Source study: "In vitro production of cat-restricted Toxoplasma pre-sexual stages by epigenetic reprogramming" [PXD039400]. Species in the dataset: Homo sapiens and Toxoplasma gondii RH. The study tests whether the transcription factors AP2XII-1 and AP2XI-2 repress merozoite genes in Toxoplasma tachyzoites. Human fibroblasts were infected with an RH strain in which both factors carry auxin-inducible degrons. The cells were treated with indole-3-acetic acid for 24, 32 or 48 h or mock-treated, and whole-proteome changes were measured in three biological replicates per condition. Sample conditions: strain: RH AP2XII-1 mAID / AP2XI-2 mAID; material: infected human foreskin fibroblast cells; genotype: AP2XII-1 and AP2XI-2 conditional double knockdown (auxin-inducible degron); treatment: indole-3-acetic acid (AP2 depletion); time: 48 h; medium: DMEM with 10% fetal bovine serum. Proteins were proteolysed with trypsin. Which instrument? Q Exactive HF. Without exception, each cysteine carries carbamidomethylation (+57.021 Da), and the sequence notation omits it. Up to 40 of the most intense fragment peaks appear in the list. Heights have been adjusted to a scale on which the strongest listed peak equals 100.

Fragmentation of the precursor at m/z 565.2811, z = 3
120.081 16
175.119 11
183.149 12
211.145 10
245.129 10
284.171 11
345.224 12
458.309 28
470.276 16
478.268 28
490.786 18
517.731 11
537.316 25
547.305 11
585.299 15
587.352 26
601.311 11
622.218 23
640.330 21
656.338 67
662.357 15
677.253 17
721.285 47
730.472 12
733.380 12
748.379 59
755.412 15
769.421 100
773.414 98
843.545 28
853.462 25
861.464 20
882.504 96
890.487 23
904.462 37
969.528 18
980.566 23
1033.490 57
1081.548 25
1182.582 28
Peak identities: 284.171: y2 +HK, 601.311: y4 +VW[Dioxidation], 748.379: y5 +F, 861.464: y6 +L, 1081.548: y8 +GY, 640.330: y10(2+) +PT, 120.081: imm F
Possible peptides:
1. EDGLPTGYLFVW[Dioxidation]HK (85%)
Modified residues: dioxidation on W12 | Formula: C80H112N18O23 | Mass error: +4.0 ppm | Explained intensity: 14% | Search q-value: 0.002 | Precursor neutral mass: 1692.821 Da | Residues whose order the peaks leave open: E1-L4, P5-T6, G7-Y8, V11-W12, H13-K14